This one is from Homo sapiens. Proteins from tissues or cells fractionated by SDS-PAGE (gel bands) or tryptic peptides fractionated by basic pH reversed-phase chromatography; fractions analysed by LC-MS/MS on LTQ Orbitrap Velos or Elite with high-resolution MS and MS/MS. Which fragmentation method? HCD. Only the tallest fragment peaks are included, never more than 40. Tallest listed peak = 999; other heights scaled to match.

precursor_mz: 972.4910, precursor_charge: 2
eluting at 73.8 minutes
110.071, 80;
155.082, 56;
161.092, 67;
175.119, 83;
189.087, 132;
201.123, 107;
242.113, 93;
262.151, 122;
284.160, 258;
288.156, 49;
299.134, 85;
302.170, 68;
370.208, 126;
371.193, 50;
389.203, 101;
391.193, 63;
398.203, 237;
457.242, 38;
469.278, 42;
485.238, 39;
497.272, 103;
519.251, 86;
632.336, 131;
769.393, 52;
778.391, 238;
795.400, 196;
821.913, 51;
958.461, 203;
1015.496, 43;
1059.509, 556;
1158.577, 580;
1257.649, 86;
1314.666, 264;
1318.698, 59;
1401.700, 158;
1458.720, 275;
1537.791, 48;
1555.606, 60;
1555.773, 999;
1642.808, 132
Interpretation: TSLSPGSGVVTYYLQESGV
Certainty: probable
Elemental formula: C86H134N20O31; Theoretical neutral mass: 1942.9524 Da; Intensity explained: 82%; Backbone bonds with an ion: 13 of 18; Protein's organism: Homo sapiens; Observed mass: 1942.967 Da
Identified fragments: internal-PG (155.082); a2 (161.092); b2 (189.087); internal-SL (201.123); internal-SPG (242.113); b3-H2O (284.160); internal-SLS (288.156); internal-PGSG (299.134); b3 (302.170); b4-H2O (371.193); b4 (389.203); internal-PGSGV (398.203); internal-PGSGVV (497.272); y5 (519.251); y6 (632.336); y7 (795.400); y8 (958.461); y9 (1059.509); y10 (1158.577); y11 (1257.649); y12 (1314.666); y13 (1401.700); y14 (1458.720); y15 (1555.773); y16 (1642.808)